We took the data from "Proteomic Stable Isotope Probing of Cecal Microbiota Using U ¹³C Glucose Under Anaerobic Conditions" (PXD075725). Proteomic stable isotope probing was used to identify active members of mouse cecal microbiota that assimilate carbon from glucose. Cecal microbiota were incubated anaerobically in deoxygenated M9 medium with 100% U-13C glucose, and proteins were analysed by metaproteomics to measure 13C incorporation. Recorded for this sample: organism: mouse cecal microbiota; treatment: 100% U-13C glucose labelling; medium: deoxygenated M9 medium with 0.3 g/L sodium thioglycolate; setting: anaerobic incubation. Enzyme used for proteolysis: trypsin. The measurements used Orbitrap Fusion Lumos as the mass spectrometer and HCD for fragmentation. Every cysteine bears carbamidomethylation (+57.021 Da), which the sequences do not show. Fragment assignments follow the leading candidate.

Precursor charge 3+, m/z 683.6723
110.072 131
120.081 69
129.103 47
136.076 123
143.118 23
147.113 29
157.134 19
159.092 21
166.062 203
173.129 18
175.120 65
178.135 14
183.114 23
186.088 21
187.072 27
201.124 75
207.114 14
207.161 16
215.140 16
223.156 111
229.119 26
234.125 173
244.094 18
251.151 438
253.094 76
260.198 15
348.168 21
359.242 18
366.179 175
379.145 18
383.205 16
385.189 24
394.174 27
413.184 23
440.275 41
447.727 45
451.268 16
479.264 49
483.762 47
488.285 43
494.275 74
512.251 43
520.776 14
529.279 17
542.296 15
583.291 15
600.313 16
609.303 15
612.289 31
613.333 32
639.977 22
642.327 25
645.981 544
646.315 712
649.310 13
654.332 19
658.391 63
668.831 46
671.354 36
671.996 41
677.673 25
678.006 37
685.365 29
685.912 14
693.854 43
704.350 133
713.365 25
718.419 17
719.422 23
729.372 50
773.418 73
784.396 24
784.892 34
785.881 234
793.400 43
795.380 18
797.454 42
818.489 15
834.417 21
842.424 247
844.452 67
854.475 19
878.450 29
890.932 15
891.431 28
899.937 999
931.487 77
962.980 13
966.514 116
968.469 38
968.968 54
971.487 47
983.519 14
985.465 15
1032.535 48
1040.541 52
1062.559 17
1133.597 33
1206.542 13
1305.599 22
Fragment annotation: 110.072 immonium H | 120.081 immonium F | 136.076 immonium Y | 175.120 y1+ | 201.124 DL-CO internal | 223.156 a2+ | 229.119 DL internal | 251.151 b2+ | 253.094 HD internal | 348.168 b3-H2O+ | 366.179 b3+ | 383.205 y6++ | 447.727 y7++ | 451.268 a4+ | 479.264 b4+ | 494.275 y4+ | 512.251 y8++ | 609.303 y5+ | 612.289 y10++ | 642.327 b5+ | 645.981 y16+++ | 646.315 y16+++ isotope | 668.831 y11++ | 677.673 p-H2O+++ | 678.006 p-NH3+++ | 704.350 y12++ | 713.365 b6+ | 785.881 y13++ | 842.424 y14++ | 890.932 y15-H2O++ | 891.431 y15-NH3++ | 899.937 y15++ | 968.469 y16++ | 968.968 y16++ isotope | 1206.542 y10-NH3+
Candidate peptides: {"IHDLYALAEEERDFATR": "near certain"}
Modifications: none
Calculated monoisotopic mass: 2047.9963 Da
Precursor mass error: -0.6 ppm
Intensity explained: 68%
Cleavages seen: 13 of 16
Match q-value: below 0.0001
Precursor neutral mass: 2047.995 Da
Order not fixed by the main ion series: A8-E9, F14-T16